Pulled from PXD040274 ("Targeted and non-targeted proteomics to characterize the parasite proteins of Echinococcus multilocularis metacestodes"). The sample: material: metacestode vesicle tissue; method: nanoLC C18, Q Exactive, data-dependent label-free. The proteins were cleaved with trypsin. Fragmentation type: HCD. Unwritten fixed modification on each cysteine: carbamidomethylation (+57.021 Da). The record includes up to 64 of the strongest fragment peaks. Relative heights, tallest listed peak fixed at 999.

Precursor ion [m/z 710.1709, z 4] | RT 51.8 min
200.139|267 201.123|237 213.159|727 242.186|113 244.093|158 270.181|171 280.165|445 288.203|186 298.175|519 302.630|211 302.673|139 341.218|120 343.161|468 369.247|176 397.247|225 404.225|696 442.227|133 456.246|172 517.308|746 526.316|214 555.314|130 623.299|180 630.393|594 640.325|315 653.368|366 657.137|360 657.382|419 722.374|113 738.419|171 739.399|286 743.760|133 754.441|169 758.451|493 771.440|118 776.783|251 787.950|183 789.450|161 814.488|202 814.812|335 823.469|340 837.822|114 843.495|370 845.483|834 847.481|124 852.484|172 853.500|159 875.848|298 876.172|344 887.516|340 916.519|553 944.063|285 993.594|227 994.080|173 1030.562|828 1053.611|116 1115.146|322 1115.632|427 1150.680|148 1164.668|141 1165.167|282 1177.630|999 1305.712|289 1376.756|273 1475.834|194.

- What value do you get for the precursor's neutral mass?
  With 1.00728 as the proton mass, (m/z − 1.00728) × 4 = 2836.654 Da.

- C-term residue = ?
  Arginine (R).

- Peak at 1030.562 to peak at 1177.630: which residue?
  Gap 147.068: phenylalanine (F), residue mass 147.068.

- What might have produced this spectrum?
  VLPSIVNEVLKAVVAKFNASQLITQR
Reliability: high

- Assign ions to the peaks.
  404.225 [y3]; 517.308 [y4]; 630.393 [y5]; 758.451 [y6]; 845.483 [y7]; 916.519 [y8]; 1030.562 [y9]; 1177.630 [y10]; 1305.712 [y11]; 653.368 [y11++]; 1376.756 [y12]; 1475.834 [y13]; 738.419 [y13++]; 787.950 [y14++]; 823.469 [y15++]; 887.516 [y16++]; 944.063 [y17++]; 993.594 [y18++]; 1115.146 [y20++]; 743.760 [y20+++]; 1164.668 [y21++]; 776.783 [y21+++]; 814.488 [y22+++]; 843.495 [y23+++]; 875.848 [y24+++]; 213.159 [b2]; 397.247 [b4]; 852.484 [b8]; 369.247 [a4]; 200.139 [internal KA]; 201.123 [internal SI]; 242.186 [internal LK]; 244.093 [internal NE]; 270.181 [internal AVV]; 280.165 [internal LPS-H2O]; 298.175 [internal LPS]; 341.218 [internal AVVA]; 343.161 [internal VNE]; 442.227 [internal VNEV]; 456.246 [internal IVNE]; 640.325 [internal PSIVNE]; 1165.167 [y21++ 13C]